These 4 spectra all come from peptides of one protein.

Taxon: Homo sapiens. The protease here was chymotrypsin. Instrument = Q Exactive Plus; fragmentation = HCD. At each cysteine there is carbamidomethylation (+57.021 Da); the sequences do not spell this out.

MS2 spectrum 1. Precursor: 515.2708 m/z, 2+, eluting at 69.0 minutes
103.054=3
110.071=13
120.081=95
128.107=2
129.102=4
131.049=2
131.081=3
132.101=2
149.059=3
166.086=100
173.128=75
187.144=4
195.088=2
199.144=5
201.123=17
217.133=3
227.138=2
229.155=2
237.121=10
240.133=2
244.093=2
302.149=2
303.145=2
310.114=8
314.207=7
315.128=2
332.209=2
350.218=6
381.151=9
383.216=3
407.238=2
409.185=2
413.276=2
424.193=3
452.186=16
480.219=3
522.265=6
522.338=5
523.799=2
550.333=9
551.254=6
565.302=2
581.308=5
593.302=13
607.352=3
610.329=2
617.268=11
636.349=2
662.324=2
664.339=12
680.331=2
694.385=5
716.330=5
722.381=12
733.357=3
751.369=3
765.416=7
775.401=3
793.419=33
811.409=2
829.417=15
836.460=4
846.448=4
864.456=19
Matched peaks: y1 at 166.086; F immonium at 120.081; a2 at 173.128; b8 at 793.419; b9 at 864.456; b2 at 201.123; y8 at 829.417; H immonium at 110.071; b7 at 722.381; y6 at 617.268; y2 at 237.121; b5 at 550.333; internal-HGDA at 381.151; internal-HGD at 310.114; b3 at 314.207; internal-LVH at 350.218; a7 at 694.385; y7 at 716.330; a5 at 522.338; a9 at 836.460; b9-H2O at 846.448; b8-H2O at 775.401; b6 at 607.352; b4 at 413.276; internal-HG at 195.088; internal-GDA at 244.093; internal-LVHG at 407.238; internal-GDAA at 315.128; y8-H2O at 811.409; internal-VHGD at 409.185
Leading candidate: SILVHGDAAF, 99%

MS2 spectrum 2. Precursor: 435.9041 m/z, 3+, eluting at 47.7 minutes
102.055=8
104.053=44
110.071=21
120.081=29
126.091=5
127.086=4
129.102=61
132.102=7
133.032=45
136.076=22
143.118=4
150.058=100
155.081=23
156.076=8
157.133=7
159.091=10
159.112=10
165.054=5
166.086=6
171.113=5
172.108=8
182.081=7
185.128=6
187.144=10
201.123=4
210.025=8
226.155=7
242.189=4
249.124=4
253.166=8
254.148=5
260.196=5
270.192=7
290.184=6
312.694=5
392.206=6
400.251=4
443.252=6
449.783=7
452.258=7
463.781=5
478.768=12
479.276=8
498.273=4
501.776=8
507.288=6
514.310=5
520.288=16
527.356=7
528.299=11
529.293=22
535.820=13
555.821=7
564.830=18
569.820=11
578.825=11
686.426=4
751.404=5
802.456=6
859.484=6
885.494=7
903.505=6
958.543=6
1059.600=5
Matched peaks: y1 at 150.058; M immonium at 104.053; F immonium at 120.081; b9++ at 529.293; b9-H2O++ at 520.288; b10++ at 578.825; b10-H2O++ at 569.820; b2-NH3 at 253.166; E immonium at 102.055; b7-H2O at 885.494; b7++ at 452.258; b2 at 270.192; b7 at 903.505; b6 at 802.456; b7-H2O++ at 443.252; internal-PGV at 254.148; b2-NH3++ at 127.086; y2 at 249.124
Leading candidate: IRQKFETPGVM, 99%

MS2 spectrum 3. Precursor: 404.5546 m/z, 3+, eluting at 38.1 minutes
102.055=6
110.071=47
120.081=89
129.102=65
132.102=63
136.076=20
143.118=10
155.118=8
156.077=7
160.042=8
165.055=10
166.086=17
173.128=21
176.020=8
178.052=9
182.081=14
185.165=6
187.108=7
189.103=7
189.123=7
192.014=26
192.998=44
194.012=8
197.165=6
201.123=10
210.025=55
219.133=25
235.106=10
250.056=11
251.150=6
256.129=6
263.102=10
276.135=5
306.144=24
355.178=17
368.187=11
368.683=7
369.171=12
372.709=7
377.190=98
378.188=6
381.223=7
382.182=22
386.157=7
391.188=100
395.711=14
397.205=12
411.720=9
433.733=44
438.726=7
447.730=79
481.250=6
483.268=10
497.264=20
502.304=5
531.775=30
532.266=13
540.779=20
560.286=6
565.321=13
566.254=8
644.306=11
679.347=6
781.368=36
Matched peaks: b7++ at 391.188; b8++ at 447.730; y1 at 132.102; H immonium at 110.071; b7 at 781.368; b10-H2O++ at 531.775; y2 at 219.133; b7-H2O++ at 382.182; b9++ at 497.264; b10++ at 540.779; b10-NH3++ at 532.266; b6 at 644.306; y2-H2O at 201.123; b8-H2O++ at 438.726
Leading candidate: TGNRNTHLVSL, 99%

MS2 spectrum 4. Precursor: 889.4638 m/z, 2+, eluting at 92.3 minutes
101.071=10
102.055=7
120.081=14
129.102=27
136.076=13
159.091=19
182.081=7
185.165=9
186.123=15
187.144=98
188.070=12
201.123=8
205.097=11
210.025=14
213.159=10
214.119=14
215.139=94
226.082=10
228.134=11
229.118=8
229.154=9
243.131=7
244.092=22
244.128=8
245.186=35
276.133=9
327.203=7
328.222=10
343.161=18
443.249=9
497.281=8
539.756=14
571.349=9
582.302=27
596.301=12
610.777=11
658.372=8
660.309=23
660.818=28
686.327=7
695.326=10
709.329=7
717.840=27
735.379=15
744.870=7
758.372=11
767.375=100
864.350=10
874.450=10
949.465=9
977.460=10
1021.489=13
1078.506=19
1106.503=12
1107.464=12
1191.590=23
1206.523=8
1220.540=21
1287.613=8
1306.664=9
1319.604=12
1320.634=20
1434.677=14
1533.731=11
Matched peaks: b14++ at 767.375; a2 at 187.144; b2 at 215.139; y2 at 245.186; b12++ at 660.818; b13++ at 717.840; b11 at 1191.590; internal-EN at 244.092; b12 at 1320.634; b10 at 1078.506; internal-ENV at 343.161; internal-NV-CO at 186.123; b10++ at 539.756; internal-NV at 214.119; b13 at 1434.677; b9 at 1021.489; b11++ at 596.301; b14-H2O++ at 758.372; b14 at 1533.731; b8 at 874.450; b3 at 328.222; internal-EN-H2O at 226.082; internal-VI at 213.159; b4 at 443.249; internal-VI-CO at 185.165; b5 at 571.349; b6 at 658.372; internal-DK at 244.128; internal-ID at 229.118; internal-ID-CO at 201.123; internal-NVI at 327.203; internal-IE at 243.131; b13-NH3++ at 709.329; E immonium at 102.055
Leading candidate: TIIDKSSEM(ox)GIENVIL, 99%

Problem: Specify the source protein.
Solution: 2-oxoglutarate dehydrogenase-like, mitochondrial (OGDHL, Q9ULD0).

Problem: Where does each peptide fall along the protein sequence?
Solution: IRQKFETPGVM (221-231), TIIDKSSEMGIENVIL (279-294), SILVHGDAAF (392-401), TGNRNTHLVSL (982-992).

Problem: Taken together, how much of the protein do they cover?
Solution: The peptides cover 48 of the 1010 residues, i.e. 5%.